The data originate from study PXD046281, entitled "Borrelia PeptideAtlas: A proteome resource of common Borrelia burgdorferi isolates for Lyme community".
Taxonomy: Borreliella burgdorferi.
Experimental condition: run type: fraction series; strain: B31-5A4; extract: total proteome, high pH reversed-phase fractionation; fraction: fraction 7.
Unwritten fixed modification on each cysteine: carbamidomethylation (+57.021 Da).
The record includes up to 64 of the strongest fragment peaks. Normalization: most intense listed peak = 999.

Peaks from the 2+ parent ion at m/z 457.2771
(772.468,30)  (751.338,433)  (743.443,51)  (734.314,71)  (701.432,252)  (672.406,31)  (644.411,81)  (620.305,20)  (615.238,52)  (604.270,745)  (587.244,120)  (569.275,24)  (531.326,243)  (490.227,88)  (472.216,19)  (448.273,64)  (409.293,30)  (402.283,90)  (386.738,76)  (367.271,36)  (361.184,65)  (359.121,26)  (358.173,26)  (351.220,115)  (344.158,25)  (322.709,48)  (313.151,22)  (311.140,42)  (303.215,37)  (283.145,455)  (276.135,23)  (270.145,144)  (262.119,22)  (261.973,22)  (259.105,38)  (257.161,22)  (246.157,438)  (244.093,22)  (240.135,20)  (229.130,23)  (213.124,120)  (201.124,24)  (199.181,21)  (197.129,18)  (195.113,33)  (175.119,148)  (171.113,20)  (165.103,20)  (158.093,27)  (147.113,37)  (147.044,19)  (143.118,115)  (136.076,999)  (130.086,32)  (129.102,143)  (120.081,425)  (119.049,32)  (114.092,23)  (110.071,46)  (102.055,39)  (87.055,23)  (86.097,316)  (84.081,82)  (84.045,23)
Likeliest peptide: [+42.0106]-GIGLKLDR (prob. 99%)
Modified residues: acetylation on the N-terminus; Molecular formula: C40H72N12O12; Precursor mass error: +0.4 ppm; Backbone bonds with an ion: 4 of 7; Observed mass: 912.540 Da
Fragment annotation:
86.10: imm L/I
701.43: y6
531.33: y4
175.12: y1
270.15: b3
213.12: b2
351.22: y6++
84.08: imm K-NH3
644.41: y5
448.27: p-H2O++
322.71: y5++
195.11: b2-H2O
158.09: y1-NH3
257.16: y4-H2O++